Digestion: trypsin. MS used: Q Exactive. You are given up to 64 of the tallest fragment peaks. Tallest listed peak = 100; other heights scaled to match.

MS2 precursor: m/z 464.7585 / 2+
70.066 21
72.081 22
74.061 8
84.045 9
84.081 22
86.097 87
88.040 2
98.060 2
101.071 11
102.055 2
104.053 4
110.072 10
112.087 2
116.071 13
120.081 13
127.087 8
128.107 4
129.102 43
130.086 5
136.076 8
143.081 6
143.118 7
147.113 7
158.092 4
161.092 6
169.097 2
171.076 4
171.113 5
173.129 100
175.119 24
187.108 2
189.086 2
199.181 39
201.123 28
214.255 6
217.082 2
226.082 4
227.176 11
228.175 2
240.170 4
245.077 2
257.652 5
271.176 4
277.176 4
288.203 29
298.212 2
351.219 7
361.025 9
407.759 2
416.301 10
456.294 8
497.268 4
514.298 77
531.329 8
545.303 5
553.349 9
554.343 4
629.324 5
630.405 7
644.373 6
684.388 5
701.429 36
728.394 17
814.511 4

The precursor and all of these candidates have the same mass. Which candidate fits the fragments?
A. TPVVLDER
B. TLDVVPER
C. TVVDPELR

C (TVVDPELR). Matches (b and y ions) = 1 for A, 1 for B and 7 for C.

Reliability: very strong
Marked peaks:
mz,ion
175.119,y1
288.203,y2
514.298,y4
257.652,y4^2
629.324,y5
728.394,y6
201.123,b2
158.092,y1-17
271.176,y2-17
497.268,y4-17
74.061,a1
173.129,a2
70.066,immonium P
72.081,immonium V
84.045,immonium E-18
86.097,immonium L/I
88.040,immonium D
102.055,immonium E
112.087,immonium R-17